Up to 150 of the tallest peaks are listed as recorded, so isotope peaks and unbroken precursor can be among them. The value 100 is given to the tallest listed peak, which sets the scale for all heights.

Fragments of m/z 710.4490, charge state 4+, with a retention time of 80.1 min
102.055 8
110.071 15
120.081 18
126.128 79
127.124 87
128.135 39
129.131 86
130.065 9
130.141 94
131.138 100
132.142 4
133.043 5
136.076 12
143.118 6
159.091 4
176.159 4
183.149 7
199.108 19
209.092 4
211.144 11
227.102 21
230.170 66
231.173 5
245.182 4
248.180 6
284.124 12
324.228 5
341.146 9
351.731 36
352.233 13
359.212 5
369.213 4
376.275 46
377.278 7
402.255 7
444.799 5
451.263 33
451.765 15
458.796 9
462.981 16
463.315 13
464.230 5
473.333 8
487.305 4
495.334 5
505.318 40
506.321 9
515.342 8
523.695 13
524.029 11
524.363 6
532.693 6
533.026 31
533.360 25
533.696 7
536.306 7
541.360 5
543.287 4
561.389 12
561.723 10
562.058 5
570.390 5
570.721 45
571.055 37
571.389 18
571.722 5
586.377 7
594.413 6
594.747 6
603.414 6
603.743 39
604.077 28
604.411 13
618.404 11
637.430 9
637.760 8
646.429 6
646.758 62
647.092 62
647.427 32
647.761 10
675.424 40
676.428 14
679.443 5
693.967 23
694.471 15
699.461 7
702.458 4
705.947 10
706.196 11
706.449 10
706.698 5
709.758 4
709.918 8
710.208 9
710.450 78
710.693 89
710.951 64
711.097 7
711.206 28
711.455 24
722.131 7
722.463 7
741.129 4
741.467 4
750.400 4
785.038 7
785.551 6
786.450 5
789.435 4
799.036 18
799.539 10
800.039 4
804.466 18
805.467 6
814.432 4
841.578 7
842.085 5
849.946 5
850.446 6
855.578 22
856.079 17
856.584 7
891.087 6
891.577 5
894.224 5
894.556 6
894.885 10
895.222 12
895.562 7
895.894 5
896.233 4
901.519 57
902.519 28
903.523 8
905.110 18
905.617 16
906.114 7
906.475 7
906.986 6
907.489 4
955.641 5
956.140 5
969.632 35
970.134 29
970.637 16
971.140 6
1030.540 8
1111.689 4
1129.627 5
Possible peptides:
* [TMT6plex]-K[TMT6plex]DTIIK[TMT6plex]PLLVEPEGLEK[TMT6plex] (prob. 99%)
Chemical formula: C120[13C]16H232N24[15N]4O35
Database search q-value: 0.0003
Taxon: Bos taurus
Annotated peaks: 376.275 (y1), 505.318 (y2), 618.404 (y3), 675.424 (y4), 804.466 (y5), 901.519 (y6), 451.263 (y6(2+)), 1129.627 (y8), 702.458 (b2), 351.731 (b2(2+)), 402.255 (b3(2+)), 458.796 (b4(2+)), 515.342 (b5(2+)), 693.967 (b6(2+)), 462.981 (b6(3+)), 495.334 (b7(3+)), 799.036 (b8(2+)), 533.026 (b8(3+)), 855.578 (b9(2+)), 570.721 (b9(3+)), 905.110 (b10(2+)), 603.743 (b10(3+)), 969.632 (b11(2+)), 646.758 (b11(3+)), 741.129 (b14(3+)), 487.305 (y2-H2O), 786.450 (y5-H2O), 705.947 (p-H2O(4+)), 706.196 (p-NH3(4+)), 710.450 (p(4+)), 183.149 (int(PL-CO)), 199.108 (int(EP-CO)), 209.092 (int(EP-H2O)), 211.144 (int(PL)), 227.102 (int(EP)), 284.124 (int(PEG)), 324.228 (int(PLL)), 102.055 (immonium E), 230.170 (cleaved tag), 126.128 (reporter ion), 127.124 (reporter ion), 128.135 (reporter ion), 129.131 (reporter ion), 130.141 (reporter ion), 131.138 (reporter ion), 132.142 (reporter ion iso1), 231.173 (cleaved tag iso1), 352.233 (b2(2+) iso1), 377.278 (y1 iso1), 451.765 (y6(2+) iso1), 463.315 (b6(3+) iso1), 506.321 (y2 iso1), 533.360 (b8(3+) iso1), 533.696 (b8(3+) iso2), 571.055 (b9(3+) iso1), 571.389 (b9(3+) iso2), 571.722 (b9(3+) iso3), 604.077 (b10(3+) iso1), 604.411 (b10(3+) iso2), 647.092 (b11(3+) iso1), 647.427 (b11(3+) iso2), 647.761 (b11(3+) iso3), 676.428 (y4 iso1), 694.471 (b6(2+) iso1), 706.449 (p-NH3(4+) iso1), 706.698 (p-NH3(4+) iso2), 741.467 (b14(3+) iso1), 799.539 (b8(2+) iso1), 800.039 (b8(2+) iso2), 805.467 (y5 iso1), 856.079 (b9(2+) iso1), 856.584 (b9(2+) iso2), 902.519 (y6 iso1), 903.523 (y6 iso2), 905.617 (b10(2+) iso1), 906.114 (b10(2+) iso2), 970.134 (b11(2+) iso1), 970.637 (b11(2+) iso2), 971.140 (b11(2+) iso3)

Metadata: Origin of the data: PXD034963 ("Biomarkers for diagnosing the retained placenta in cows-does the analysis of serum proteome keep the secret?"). Species of origin: Bos taurus. Sample conditions: material: serum; time: 12-24 h after calving; mixed groups: retained placenta and physiologic puerperium samples plus pooled internal standard. The digestion used trypsin. Spectrometer: Q Exactive.